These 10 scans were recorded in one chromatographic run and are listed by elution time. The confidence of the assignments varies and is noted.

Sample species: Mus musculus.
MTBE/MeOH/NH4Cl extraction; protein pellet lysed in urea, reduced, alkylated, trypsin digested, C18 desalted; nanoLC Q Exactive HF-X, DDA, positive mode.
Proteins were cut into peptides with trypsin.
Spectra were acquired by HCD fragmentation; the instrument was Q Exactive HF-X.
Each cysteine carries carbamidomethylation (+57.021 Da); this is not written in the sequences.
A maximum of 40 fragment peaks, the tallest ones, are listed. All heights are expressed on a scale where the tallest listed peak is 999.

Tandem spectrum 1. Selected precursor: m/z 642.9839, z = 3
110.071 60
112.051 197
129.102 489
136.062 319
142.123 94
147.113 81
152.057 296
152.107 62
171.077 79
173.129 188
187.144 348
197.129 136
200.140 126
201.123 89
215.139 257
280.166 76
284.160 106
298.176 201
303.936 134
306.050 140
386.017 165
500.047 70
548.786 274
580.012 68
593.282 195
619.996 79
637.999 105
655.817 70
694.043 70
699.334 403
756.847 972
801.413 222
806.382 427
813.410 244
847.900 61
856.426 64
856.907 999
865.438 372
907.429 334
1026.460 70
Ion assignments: int TV-CO at 173.129, a2 at 187.144, b2-H2O at 197.129, int TV at 201.123, b2 at 215.139, b3-H2O at 298.176, y12²⁺ at 655.817, y13²⁺ at 699.334, y14²⁺ at 756.847, y15²⁺ at 806.382, y16-H2O²⁺ at 847.900, y16²⁺ at 856.907, y17²⁺ at 907.429, y10 at 1026.460
First choice: LTTVDSQRPGGMTSTYGR - 90%
Theoretical neutral mass: 1925.9265 Da; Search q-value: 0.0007; Organism: Mus musculus; Neutral mass: 1925.930 Da

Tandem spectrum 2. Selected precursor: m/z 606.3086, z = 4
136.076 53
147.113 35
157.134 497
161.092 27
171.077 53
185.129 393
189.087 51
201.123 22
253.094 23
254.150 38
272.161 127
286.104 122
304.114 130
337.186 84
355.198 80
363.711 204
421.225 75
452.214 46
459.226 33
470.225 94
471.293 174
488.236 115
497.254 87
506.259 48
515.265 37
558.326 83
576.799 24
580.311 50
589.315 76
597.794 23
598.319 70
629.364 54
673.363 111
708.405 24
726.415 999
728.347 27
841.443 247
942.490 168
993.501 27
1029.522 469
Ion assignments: Imm-Y at 136.076, b3-H2O at 254.150, b3 at 272.161, y6²⁺ at 337.186, y6 at 673.363, b14-H2O²⁺ at 728.347
First choice: ATVHDNKDGTYAVTYIPDKTGR - 60%; alternatively something unlisted - 40%
Neutral mass: 2421.205 Da

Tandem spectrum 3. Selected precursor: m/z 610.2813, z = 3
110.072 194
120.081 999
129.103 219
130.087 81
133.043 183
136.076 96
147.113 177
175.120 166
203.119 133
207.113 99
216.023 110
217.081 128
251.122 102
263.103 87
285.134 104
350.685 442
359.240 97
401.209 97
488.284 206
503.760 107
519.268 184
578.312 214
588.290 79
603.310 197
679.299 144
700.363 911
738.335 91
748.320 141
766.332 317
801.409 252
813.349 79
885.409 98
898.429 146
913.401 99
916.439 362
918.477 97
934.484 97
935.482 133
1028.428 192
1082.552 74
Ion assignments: Imm-F at 120.081, Imm-C(cam) at 133.043, y1 at 175.120, int DT at 217.081, int FD at 263.103, y6²⁺ at 350.685, y3 at 359.240, y7²⁺ at 401.209, y4 at 488.284, b5 at 519.268, y5 at 603.310, b6 at 679.299, y6 at 700.363, a7 at 738.335, b7-H2O at 748.320, b7 at 766.332, y7 at 801.409, a8 at 885.409, y8-H2O at 898.429, b8 at 913.401, y8 at 916.439, b9 at 1028.428
First choice: GRGTFCSFDTPDEAIR - 99%
Theoretical neutral mass: 1827.8210 Da; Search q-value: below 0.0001; Organism: Mus musculus; Neutral mass: 1827.822 Da

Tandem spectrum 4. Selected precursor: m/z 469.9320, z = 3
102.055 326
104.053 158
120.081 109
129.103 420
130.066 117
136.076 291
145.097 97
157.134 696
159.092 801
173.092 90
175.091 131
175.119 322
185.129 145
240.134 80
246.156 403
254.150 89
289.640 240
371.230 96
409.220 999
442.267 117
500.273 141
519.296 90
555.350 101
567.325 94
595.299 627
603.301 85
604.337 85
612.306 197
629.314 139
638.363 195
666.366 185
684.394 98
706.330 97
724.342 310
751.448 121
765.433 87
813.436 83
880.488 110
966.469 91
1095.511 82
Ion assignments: Imm-E at 102.055, y1-H2O at 129.103, Imm-Y at 136.076, y4 at 567.325, y10²⁺ at 604.337, y5 at 638.363, y6 at 751.448, y7 at 880.488
First choice: LSLDVEIATYRK - 90%
Theoretical neutral mass: 1406.7769 Da; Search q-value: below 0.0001; Neutral mass: 1406.774 Da
Apparently also in the isolation window: AIKELEEWYAR, 3+, precursor 469.91. Ions: y1 at 175.119, b2 at 185.129, y2 at 246.156, y3 at 409.220, b4 at 442.267, b5 at 555.350, y4 at 595.299, b6 at 684.394, y5 at 724.342, b7 at 813.436, y7 at 966.469, y8 at 1095.511

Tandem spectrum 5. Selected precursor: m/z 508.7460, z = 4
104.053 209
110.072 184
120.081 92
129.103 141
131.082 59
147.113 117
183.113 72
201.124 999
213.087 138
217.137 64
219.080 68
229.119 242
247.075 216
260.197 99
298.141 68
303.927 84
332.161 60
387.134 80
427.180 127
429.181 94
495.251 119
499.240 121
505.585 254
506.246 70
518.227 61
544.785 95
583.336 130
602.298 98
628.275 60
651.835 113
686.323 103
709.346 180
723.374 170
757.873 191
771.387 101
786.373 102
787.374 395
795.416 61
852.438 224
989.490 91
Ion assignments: Imm-M at 104.053, Imm-H at 110.072, y1-H2O at 129.103, y1 at 147.113, int IS-H2O at 183.113, int IS at 201.124, int PD at 213.087, a2 at 219.080, int DI at 229.119, b2 at 247.075, y2 at 260.197, a3 at 332.161, int PDVD at 427.180, b4-H2O at 429.181, y8²⁺ at 495.251, y13³⁺ at 505.585, b5 at 518.227, y9²⁺ at 544.785, y4 at 583.336, y10²⁺ at 602.298, y11²⁺ at 651.835, y12²⁺ at 709.346, y13²⁺ at 757.873, y6 at 795.416, y7 at 852.438, y8 at 989.490
First choice: MDISAPDVDVHGPDWHLK - 99%
Theoretical neutral mass: 2030.9520 Da; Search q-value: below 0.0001; Organism: Mus musculus; Neutral mass: 2030.955 Da

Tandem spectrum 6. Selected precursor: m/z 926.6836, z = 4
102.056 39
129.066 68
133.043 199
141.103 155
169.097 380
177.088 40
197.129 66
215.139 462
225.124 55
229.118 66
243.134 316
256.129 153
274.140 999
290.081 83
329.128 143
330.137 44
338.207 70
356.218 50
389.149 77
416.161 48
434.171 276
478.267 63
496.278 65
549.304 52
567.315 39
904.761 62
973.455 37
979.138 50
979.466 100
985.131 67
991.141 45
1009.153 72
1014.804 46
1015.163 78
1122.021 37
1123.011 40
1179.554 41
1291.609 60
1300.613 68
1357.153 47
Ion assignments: a1 at 102.056, int GA at 129.066, Imm-C(cam) at 133.043, int PA-CO at 141.103, int PA at 169.097, y2 at 177.088, a2 at 215.139, b2-H2O at 225.124, int DI at 229.118, b2 at 243.134, y3-H2O at 256.129, y3 at 274.140, int EC at 290.081, int CPA at 329.128, b3-H2O at 338.207, b3 at 356.218, int VEC at 389.149, y4-H2O at 416.161, y4 at 434.171, b5-H2O at 496.278, b6-H2O at 567.315, b28³⁺ at 991.141, y21-NH3²⁺ at 1122.021, b24-H2O²⁺ at 1291.609, b24²⁺ at 1300.613, b25²⁺ at 1357.153
First choice: EILGTAQSVGCNVDGRHPHDIIDDINSGAVECPAS - 90%
Theoretical neutral mass: 3702.7002 Da; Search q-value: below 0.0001; Organism: Mus musculus; Neutral mass: 3702.705 Da

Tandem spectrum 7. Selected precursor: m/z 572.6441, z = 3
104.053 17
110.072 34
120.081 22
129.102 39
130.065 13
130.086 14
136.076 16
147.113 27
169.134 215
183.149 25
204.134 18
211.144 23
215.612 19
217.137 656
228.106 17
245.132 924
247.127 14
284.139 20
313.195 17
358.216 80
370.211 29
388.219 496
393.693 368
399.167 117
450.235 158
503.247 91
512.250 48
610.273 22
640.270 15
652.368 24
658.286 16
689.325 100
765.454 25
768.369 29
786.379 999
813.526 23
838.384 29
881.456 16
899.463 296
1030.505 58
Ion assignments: Imm-H at 110.072, y1-H2O at 129.102, y1-NH3 at 130.086, Imm-Y at 136.076, y1 at 147.113, b5 at 610.273, y5 at 652.368, y6 at 765.454, b7 at 838.384
First choice: HTQWGLDLLDKYVK - 90%
Theoretical neutral mass: 1714.9043 Da; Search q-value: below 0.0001; Organism: Mus musculus; Neutral mass: 1714.910 Da
Apparently also in the isolation window: IMLPWDPSGK, 2+, precursor 572.30. Ions: y2 at 204.134, b2 at 245.132, b3 at 358.216, y4 at 388.219, y5 at 503.247, y6 at 689.325, y7 at 786.379, y8 at 899.463, y9 at 1030.505

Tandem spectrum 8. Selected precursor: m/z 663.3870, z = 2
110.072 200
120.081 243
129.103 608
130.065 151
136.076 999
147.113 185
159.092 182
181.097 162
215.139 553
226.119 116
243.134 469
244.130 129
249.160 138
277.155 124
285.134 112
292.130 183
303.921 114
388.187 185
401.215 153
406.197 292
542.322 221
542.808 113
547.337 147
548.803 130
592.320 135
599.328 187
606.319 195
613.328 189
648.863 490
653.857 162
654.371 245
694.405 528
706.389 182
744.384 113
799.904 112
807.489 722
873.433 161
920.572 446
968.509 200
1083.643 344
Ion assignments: Imm-F at 120.081, y1-H2O at 129.103, Imm-Y at 136.076, y1 at 147.113, a2 at 215.139, b2 at 243.134, y2-NH3 at 277.155, b3-H2O at 388.187, b3 at 406.197, y8²⁺ at 542.322, y4 at 547.337, y5 at 694.405, y6 at 807.489, y7 at 920.572, y8 at 1083.643
First choice: ELYLLFRPFK - 99%
Theoretical neutral mass: 1324.7543 Da; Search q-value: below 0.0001; Neutral mass: 1324.759 Da

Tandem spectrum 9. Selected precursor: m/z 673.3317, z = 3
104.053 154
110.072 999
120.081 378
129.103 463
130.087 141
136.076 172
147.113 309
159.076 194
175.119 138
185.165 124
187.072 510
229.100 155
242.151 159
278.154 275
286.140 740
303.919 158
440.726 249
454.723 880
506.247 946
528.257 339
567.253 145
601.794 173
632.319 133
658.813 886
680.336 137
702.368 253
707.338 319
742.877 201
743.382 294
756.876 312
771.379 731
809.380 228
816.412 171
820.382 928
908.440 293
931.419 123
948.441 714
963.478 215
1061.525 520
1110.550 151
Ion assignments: Imm-M at 104.053, Imm-H at 110.072, Imm-F at 120.081, y1-H2O at 129.103, y1-NH3 at 130.087, y1 at 147.113, int PM at 229.100, int AGL at 242.151, y2 at 278.154, b8²⁺ at 454.723, y4 at 506.247, b9²⁺ at 528.257, b10²⁺ at 601.794, b11²⁺ at 658.813, y6 at 702.368, b12²⁺ at 707.338, a7 at 743.382, b13²⁺ at 756.876, b7 at 771.379, y7 at 816.412, b8 at 908.440, y8 at 963.478, y9 at 1110.550
First choice: [-17.0265]-QDRFAGLHFFNPVPMMK - 99%
Theoretical neutral mass: 2016.9702 Da; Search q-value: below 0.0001; Organism: Mus musculus; Neutral mass: 2016.973 Da
Apparently also in the isolation window: DAVLQGMFYFR, 2+, precursor 673.83. Ions: y1 at 175.119, b2 at 187.072, b3 at 286.140, y4 at 632.319, y6 at 820.382, y7 at 948.441, y8 at 1061.525

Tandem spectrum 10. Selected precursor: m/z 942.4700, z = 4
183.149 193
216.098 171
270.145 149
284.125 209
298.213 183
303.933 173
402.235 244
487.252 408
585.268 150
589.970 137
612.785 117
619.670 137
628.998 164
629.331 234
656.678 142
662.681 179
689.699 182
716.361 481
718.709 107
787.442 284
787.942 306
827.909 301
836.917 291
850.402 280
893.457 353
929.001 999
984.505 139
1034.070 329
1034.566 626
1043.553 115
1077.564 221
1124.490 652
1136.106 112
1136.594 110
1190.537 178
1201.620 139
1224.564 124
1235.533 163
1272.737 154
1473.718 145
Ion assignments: y4 at 487.252, b17³⁺ at 628.998, b17³⁺ 13C at 629.331, b18³⁺ at 662.681, b12²⁺ at 716.361, b15-H2O²⁺ at 827.909, b15²⁺ at 836.917, b16²⁺ at 893.457, b18-H2O²⁺ at 984.505, b20-H2O²⁺ at 1077.564, y9 at 1124.490, b21²⁺ at 1136.106, b22²⁺ at 1201.620, y10-NH3 at 1235.533
First choice: RYCVRPNSGIIDPGSIVTVSVMLQPFDYDPNEK - 90%
Theoretical neutral mass: 3765.8495 Da; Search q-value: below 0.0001; Organism: Mus musculus; Neutral mass: 3765.851 Da